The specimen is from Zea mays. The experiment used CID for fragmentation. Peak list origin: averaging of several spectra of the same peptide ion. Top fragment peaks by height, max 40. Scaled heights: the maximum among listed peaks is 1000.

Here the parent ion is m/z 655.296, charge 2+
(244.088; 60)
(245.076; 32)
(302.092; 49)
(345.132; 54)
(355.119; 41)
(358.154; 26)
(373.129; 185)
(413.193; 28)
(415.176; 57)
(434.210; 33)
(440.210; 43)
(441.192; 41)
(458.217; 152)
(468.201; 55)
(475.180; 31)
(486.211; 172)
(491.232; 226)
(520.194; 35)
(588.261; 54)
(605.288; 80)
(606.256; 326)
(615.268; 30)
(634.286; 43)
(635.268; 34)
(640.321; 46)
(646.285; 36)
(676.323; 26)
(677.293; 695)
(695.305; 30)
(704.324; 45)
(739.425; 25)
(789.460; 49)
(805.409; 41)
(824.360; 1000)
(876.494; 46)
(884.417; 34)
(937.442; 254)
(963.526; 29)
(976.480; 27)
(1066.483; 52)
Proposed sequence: AGDELFADGGMAR
Estimated confidence: high
Modified residues: none | Chemical formula: C54H84N16O20S | Matched intensity: 82% | Cleavages seen: 7 of 12
Peaks accounted for: 244.088 b(3), 245.076 int. DE, 302.092 int. GDE, 345.132 a(4), 355.119 b(4)-H2O, 358.154 int. DEL, 373.129 b(4), 415.176 int. GDEL, 434.210 y(4), 458.217 a(5), 468.201 b(5)-H2O, 486.211 b(5), 491.232 y(5), 606.256 y(6), 615.268 b(6)-H2O, 646.285 parent-H2O++, 677.293 y(7), 824.360 y(8), 937.442 y(9), 1066.483 y(10)